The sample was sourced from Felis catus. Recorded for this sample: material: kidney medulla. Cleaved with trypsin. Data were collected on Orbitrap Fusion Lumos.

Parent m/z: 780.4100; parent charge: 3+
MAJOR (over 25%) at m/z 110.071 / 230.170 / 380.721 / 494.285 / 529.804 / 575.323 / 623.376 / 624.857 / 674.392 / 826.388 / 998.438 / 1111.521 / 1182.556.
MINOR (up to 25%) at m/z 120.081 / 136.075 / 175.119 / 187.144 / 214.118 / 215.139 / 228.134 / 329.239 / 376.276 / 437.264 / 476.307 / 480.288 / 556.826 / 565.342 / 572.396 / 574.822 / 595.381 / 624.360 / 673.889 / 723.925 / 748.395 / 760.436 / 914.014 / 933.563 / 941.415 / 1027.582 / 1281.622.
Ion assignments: 110.071: H immonium, 120.081: F immonium, 136.075: Y immonium, 175.119: y(1), 228.134: LN internal, 230.170: whole tag, 329.239: b(1), 380.721: b(4)^2, 437.264: b(5)^2, 476.307: b(2), 494.285: b(6)^2, 529.804: b(7)^2, 595.381: a(3), 623.376: b(3), 760.436: b(4), 826.388: y(7), 941.415: y(8), 998.438: y(9), 1111.521: y(10), 1182.556: y(11), 1281.622: y(12)
Potential peptides:
1. [TMT6plex]-VFFHLNAVALGDGGLYTC[Carbamidomethyl]R [99%]
Mass error: -0.6 ppm
Intensity explained: 62%
Cleavages seen: 13 of 18
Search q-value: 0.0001
Taxon: Felis catus
Precursor neutral mass: 2338.208 Da
Residues the ladder does not order: G13-C18